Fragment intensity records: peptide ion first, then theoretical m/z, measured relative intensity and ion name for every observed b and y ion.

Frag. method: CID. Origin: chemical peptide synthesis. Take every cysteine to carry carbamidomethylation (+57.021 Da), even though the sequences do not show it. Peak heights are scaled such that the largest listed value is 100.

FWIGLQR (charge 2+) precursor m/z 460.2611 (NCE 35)
175.119|7(y1)  293.687|1(y5(2+))  303.178|3(y2)  334.155|72(b2)  386.727|2(y6(2+))  416.262|4(y3)  447.239|17(b3)  473.283|45(y4)
504.261|2(b4)  586.367|100(y5)  617.345|2(b5)  745.403|2(b6)  772.446|3(y6)

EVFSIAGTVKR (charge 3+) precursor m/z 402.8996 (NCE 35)
152.111|1(y2(2+))  175.119|3(y1)  201.645|2(y3(2+))  229.118|2(b2)  252.169|1(y4(2+))  280.679|11(y5(2+))  303.214|1(y2)  316.198|88(y6(2+))
372.740|40(y7(2+))  376.187|1(b3)  402.282|1(y3)  416.256|100(y8(2+))  463.219|1(b4)  489.790|43(y9(2+))  503.330|1(y4)  516.790|1(b10(2+))
539.324|1(y10(2+))  560.352|1(y5)  576.303|3(b5)  631.389|1(y6)  647.340|1(b6)  704.361|1(b7)  744.473|1(y7)  805.409|1(b8)
831.505|1(y8)

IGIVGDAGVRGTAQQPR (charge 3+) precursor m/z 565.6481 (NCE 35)
171.113|1(b2)  175.119|1(y1)  264.648|1(y4(2+))  272.172|1(y2)  284.197|9(b3)  300.167|1(y5(2+))  350.690|1(y6(2+))  379.201|1(y7(2+))
383.265|6(b4)  400.230|1(y3)  440.287|1(b5)  457.252|2(y8(2+))  469.775|1(b10(2+))  498.285|1(b11(2+))  506.786|1(y9(2+))  528.289|1(y4)
548.809|1(b12(2+))  555.314|1(b6)  570.815|10(y11(2+))  584.328|1(b13(2+))  599.326|1(y5)  626.351|1(b7)  683.372|1(b8)  700.374|1(y6)
706.374|100(y14(2+))  712.386|1(b15(2+))  757.395|1(y7)  760.913|1(b16(2+))  762.916|19(y15(2+))  782.441|1(b9)  791.426|25(y16(2+))  913.496|1(y8)
938.542|1(b10)  995.563|1(b11)  1012.565|1(y9)  1069.586|1(y10)  1096.611|1(b12)  1140.623|1(y11)  1167.648|1(b13)  1255.650|1(y12)

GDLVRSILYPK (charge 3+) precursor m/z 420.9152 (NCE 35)
147.113|2(y1)  173.056|15(b2)  204.118|1(y3(2+))  244.166|4(y2)  260.660|9(y4(2+))  271.158|5(b5(2+))  286.140|17(b3)  317.202|1(y5(2+))
360.718|3(y6(2+))  371.216|96(b7(2+))  385.208|9(b4)  407.229|21(y3)  427.758|3(b8(2+))  438.769|43(y7(2+))  488.303|41(y8(2+))  509.290|6(b9(2+))
520.313|98(y4)  541.309|4(b5)  544.845|100(y9(2+))  602.358|3(y10(2+))  628.341|3(b6)  633.397|1(y5)  720.429|4(y6)  741.425|3(b7)
854.509|1(b8)

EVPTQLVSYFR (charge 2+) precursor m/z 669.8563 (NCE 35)
229.118|1(b2)  322.187|3(y2)  326.171|1(b3)  336.179|1(y5(2+))  427.219|1(b4)  456.751|1(y7(2+))  485.251|4(y3)  507.274|1(y8(2+))
555.801|100(y9(2+))  572.283|15(y4)  605.335|1(y10(2+))  767.430|3(b7)  784.435|4(y6)  854.462|1(b8)  912.494|1(y7)  1013.541|1(y8)
1017.525|1(b9)  1110.594|7(y9)  1164.594|1(b10)  1209.663|1(y10)

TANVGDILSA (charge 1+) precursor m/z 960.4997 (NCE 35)
287.135|1(b3)  290.171|1(y3)  386.203|8(b4)  403.255|1(y4)  443.225|1(b5)  518.282|1(y5)  558.252|16(b6)  575.304|5(y6)
671.336|65(b7)  674.372|17(y7)  784.420|92(b8)  788.415|33(y8)  859.452|2(y9)  871.452|100(b9)

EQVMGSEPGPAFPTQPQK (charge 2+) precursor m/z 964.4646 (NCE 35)
275.171|1(y2)  357.177|1(b3)  372.224|10(y3)  488.217|2(b4)  500.283|1(y4)  507.274|1(y9(2+))  545.239|1(b5)  584.311|3(y11(2+))
601.330|1(y5)  632.271|2(b6)  692.349|1(y13(2+))  698.383|46(y6)  720.859|1(y14(2+))  761.313|18(b7)  835.914|4(y16(2+))  845.452|12(y7)
858.366|1(b8)  915.388|2(b9)  916.489|2(y8)  1012.440|1(b10)  1013.541|6(y9)  1070.563|3(y10)  1083.478|5(b11)  1167.616|100(y11)
1230.546|22(b12)  1296.658|7(y12)  1327.599|1(b13)  1383.690|3(y13)  1428.646|1(b14)  1440.712|9(y14)  1556.705|10(b15)  1571.752|4(y15)
1653.758|1(b16)  1670.821|1(y16)  1781.816|1(b17)  1798.879|1(y17)

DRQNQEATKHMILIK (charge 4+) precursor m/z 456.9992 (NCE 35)
147.113|8(y1)  187.144|4(y3(2+))  243.686|4(y4(2+))  252.160|1(y6(3+))  257.622|15(b4(2+))  260.197|6(y2)  272.135|8(b2)  309.206|11(y5(2+))
321.651|20(b5(2+))  328.541|5(y8(3+))  352.220|15(y9(3+))  373.281|23(y3)  377.736|22(y6(2+))  386.173|22(b6(2+))  395.234|4(y10(3+))  400.194|25(b3)
403.530|6(b10(3+))  437.920|21(y11(3+))  441.783|21(y7(2+))  472.215|2(b8(2+))  475.934|20(y12(3+))  484.905|10(b12(3+))  486.365|17(y4)  492.307|77(y8(2+))
514.237|29(b4)  518.620|15(y13(3+))  522.600|8(b13(3+))  527.826|83(y9(2+))  536.263|4(b9(2+))  560.295|17(b14(3+))  570.654|10(y14(3+))  592.347|100(y10(2+))
604.792|8(b10(2+))  617.405|11(y5)  642.295|13(b5)  656.376|10(y11(2+))  670.312|17(b11(2+))  713.398|1(y12(2+))  726.854|6(b12(2+))  754.464|15(y6)
771.338|4(b6)  777.427|1(y13(2+))  783.396|13(b13(2+))  842.375|1(b7)  855.478|1(y14(2+))  882.559|1(y7)  943.423|1(b8)  983.607|1(y8)
1054.644|1(y9)  1071.518|1(b9)

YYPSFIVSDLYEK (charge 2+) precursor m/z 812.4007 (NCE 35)
276.155|1(y2)  327.134|5(b2)  424.187|1(b3)  427.219|1(y7(2+))  439.219|1(y3)  511.219|1(b4)  552.303|2(y4)  557.295|1(y9(2+))
600.811|1(y10(2+))  649.337|100(y11(2+))  658.287|3(b5)  667.330|3(y5)  730.869|2(y12(2+))  754.362|10(y6)  771.371|5(b6)  853.430|11(y7)
870.440|4(b7)  957.472|1(b8)  966.514|9(y8)  1072.499|1(b9)  1113.583|5(y9)  1185.583|1(b10)  1200.615|3(y10)  1297.667|29(y11)
1348.646|1(b11)  1460.731|1(y12)  1477.689|1(b12)

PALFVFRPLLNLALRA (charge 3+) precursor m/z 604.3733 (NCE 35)
215.642|1(y4(2+))  359.240|7(y3)  385.748|1(y7(2+))  416.247|8(b7(2+))  521.316|4(b9(2+))  568.867|12(y10(2+))  577.858|1(b10(2+))  657.404|24(y6)
675.386|8(b6)  726.940|3(b13(2+))  770.488|8(y7)  783.482|1(b14(2+))  831.488|8(b7)  857.530|100(y15(2+))  861.533|1(b15(2+))  883.572|1(y8)
928.540|1(b8)  980.625|22(y9)  1041.624|3(b9)  1136.726|1(y10)  1154.708|3(b10)  1268.751|1(b11)  1283.795|1(y11)  1381.835|1(b12)
1382.863|1(y12)  1452.873|1(b13)

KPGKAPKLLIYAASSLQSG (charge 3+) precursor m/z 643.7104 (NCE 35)
206.139|1(b4(2+))  226.155|1(b2)  283.176|1(b3)  290.184|1(b6(2+))  291.130|2(y3)  354.232|1(b7(2+))  404.214|1(y4)  411.271|1(b4)
467.316|3(b9(2+))  482.309|1(b5)  491.246|1(y5)  523.858|10(b10(2+))  578.278|3(y6)  579.361|3(b6)  640.908|1(b12(2+))  676.427|10(b13(2+))
707.456|1(b7)  719.943|9(b14(2+))  720.352|9(y8)  724.411|1(y14(2+))  759.930|2(y15(2+))  763.459|10(b15(2+))  820.001|36(b16(2+))  820.540|36(b8)
823.977|1(y16(2+))  884.030|100(b17(2+))  901.015|5(y18(2+))  927.546|1(b18(2+))  933.624|1(b9)  996.500|1(y10)  1046.708|1(b10)  1109.584|1(y11)
1209.772|1(b11)

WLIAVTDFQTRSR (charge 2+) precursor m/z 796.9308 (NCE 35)
262.151|16(y2)  300.171|88(b2)  397.717|100(y6(2+))  413.255|56(b3)  418.252|6(y3)  455.230|14(y7(2+))  484.292|52(b4)  505.754|13(y8(2+))
519.300|14(y4)  555.289|41(y9(2+))  583.360|51(b5)  590.807|46(y10(2+))  647.349|99(y11(2+))  647.358|99(y5)  666.359|28(b11(2+))  684.408|16(b6)
703.891|38(y12(2+))  799.435|3(b7)  909.454|28(y7)  946.503|5(b8)  1010.501|46(y8)  1074.562|13(b9)  1109.570|18(y9)  1175.609|2(b10)
1180.607|28(y10)  1293.691|13(y11)  1331.711|19(b11)  1406.775|1(y12)  1418.743|29(b12)